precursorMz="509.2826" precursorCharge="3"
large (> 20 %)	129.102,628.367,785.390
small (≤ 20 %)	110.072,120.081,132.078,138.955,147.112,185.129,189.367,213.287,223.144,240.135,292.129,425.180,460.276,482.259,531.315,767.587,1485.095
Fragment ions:
* 628.367 = y(6)
* 785.390 = b(7)
* 129.102 = y(1)-H2O
* 240.135 = internal PAA
* 147.112 = y(1)
* 460.276 = y(4)
* 531.315 = y(5)
* 482.259 = internal PAALE
* 185.129 = internal AL
Assignment: NQRLGTDLPAALEK
How sure: fairly confident
Other candidates: none
Mods: none | Molecular formula: C65H112N20O22 | Calculated mass: 1524.8260 Da | Mass error: -0.0 ppm | Residues whose order the peaks leave open: N1-D7, A11-E13

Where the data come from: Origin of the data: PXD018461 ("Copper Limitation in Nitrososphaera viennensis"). The sample under study is from Nitrososphaera viennensis EN76. Conditions of this sample: strain: EN76; material: cells; treatment: copper limitation (TETA chelator); time: 13 days; extract: TRIzol protein extract. Protease for the digest: trypsin. Source instrument: Q Exactive Plus. Fragment m/z values are singly charged equivalents where a charge could be assigned, and as recorded otherwise.